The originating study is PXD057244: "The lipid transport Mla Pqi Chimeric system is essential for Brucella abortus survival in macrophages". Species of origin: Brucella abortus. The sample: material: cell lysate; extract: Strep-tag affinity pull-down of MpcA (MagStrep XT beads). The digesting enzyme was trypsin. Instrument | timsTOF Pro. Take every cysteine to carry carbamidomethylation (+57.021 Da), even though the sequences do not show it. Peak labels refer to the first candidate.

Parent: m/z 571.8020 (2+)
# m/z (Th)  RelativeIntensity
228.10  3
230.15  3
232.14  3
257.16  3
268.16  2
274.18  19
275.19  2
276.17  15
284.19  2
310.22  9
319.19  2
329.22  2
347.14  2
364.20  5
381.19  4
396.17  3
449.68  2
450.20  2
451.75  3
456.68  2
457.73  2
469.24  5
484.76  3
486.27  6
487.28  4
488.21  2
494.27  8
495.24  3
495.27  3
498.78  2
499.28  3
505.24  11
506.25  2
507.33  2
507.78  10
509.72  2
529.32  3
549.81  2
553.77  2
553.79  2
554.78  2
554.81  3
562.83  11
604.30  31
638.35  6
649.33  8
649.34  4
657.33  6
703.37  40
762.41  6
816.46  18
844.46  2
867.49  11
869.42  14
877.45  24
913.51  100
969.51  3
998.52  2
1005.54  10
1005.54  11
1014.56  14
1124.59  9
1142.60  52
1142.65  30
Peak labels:
274.18	y2 +VR
486.27	y4 +PD
649.33	y5 +Y
762.41	y6 +I
877.45	y7 +D
1005.54	y8 +K
381.19	b3 +HKD
494.27	b4 +I
657.33	b5 +Y
869.42	b7 +PD
257.16	y2-NH3
469.24	y4-NH3
1142.60	precursor
Interpretation: HKDIYPDVR
Probability correct: 99%
Theoretical neutral mass: 1141.5880 Da
Error: +1.3 ppm
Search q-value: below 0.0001
Source protein: Hypothetical sulfate ABC transporter, sulfate-binding protein (BruAb1_1330, Q57CH1)
Residues: 294-302
Measured neutral mass: 1141.589 Da
Order taken from the database: P6-D7, V8-R9
Probably co-isolated: KTPIVVNDTR/2 at m/z 571.83, with b2 230.15, y2 276.17, y4 505.24, y5 604.30, y6 703.37, y7 816.46, b8 867.49, y8 913.51, y9 1014.56